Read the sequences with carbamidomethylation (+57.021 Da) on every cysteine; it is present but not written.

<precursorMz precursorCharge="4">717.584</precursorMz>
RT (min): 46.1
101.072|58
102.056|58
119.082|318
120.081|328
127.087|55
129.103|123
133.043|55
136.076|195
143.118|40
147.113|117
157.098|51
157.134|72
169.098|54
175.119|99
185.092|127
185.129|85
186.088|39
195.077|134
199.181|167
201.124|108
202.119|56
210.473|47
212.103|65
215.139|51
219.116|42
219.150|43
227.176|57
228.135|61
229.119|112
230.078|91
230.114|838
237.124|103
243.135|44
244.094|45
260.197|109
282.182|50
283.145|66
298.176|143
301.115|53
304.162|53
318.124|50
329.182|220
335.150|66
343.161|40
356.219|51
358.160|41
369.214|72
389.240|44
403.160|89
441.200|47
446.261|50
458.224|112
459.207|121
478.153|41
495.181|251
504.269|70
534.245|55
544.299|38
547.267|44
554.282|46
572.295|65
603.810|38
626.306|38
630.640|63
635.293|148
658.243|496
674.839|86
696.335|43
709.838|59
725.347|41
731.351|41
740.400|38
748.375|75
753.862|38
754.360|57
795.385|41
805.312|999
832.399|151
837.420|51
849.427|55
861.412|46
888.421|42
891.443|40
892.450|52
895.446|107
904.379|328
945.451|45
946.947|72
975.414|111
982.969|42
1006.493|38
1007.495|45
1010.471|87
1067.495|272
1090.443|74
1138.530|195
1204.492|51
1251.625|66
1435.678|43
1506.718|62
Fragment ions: 175.119 (y1); 335.150 (y2); 495.181 (y3); 658.243 (y4); 805.312 (y5); 403.160 (y5++); 904.379 (y6); 975.414 (y7); 1090.443 (y8); 1204.492 (y9); 230.114 (b2); 329.182 (b3); 458.224 (b4); 626.306 (b6); 946.947 (b18++); 318.124 (y2-NH3); 478.153 (y3-NH3); 212.103 (b2-H2O); 441.200 (b4-NH3); 731.351 (b14-H2O++); 202.119 (a2); 157.134 (internal AL-CO); 169.098 (internal PA); 185.129 (internal AL); 201.124 (internal VE-CO); 228.135 (internal QV); 229.119 (internal VE); 230.078 (internal ND); 282.182 (internal PAL); 301.115 (internal NDA); 343.161 (internal LND); 101.072 (imm Q); 102.056 (imm E); 120.081 (imm F); 133.043 (imm C(cam)); 136.076 (imm Y)
Interpretation: TQVEPALGSHKDDTALNDAVFYCCR - 99%
Mods: only the fixed ones
Molecular formula: C121H187N35O42S2
Monoisotopic mass: 2866.3014 Da
Intensity explained: 53%
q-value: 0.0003
Order taken from the database: T1-Q2, P5-A6, L7-L16

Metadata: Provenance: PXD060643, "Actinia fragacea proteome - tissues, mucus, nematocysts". The sample under study is from Actinia fragacea. Sample conditions: extract: SDT buffer protein extract, trypsin digest. Digest: trypsin. Acquisition details: instrument Q Exactive HF, fragmentation HCD.